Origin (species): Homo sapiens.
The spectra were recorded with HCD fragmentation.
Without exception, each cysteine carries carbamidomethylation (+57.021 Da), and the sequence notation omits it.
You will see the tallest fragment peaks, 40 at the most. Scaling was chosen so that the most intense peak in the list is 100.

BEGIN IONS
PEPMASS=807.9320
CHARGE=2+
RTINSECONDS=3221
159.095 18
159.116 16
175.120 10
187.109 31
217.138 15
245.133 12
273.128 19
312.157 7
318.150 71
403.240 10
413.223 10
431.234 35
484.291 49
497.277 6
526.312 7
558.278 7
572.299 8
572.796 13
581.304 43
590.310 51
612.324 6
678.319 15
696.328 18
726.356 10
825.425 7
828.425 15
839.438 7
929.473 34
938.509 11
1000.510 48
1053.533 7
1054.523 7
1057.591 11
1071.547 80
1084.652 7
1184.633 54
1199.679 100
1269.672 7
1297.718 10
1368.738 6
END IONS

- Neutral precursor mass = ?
  1613.849 Da = 2 × (m/z − 1.00728).

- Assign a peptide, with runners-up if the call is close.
  1) SVMIIAATNRPDVLD | near certain, 99%

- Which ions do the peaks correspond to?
  159.116: a2
187.109: b2
217.138: internal MI-CO
245.133: internal MI
312.157: internal PDV
318.150: b3
403.240: a4
413.223: b4-H2O
431.234: b4
526.312: b5-H2O
558.278: y5
828.425: y7
929.473: y8
1000.510: y9
1053.533: y10-H2O
1054.523: y10-NH3
1057.591: b10
1071.547: y10
1184.633: y11
1269.672: b12
1297.718: y12
1368.738: b13

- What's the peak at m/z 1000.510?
  The signal at m/z 1000.510 corresponds to y9, namely the last 9 residues (ATNRPDVLD), charge 1+.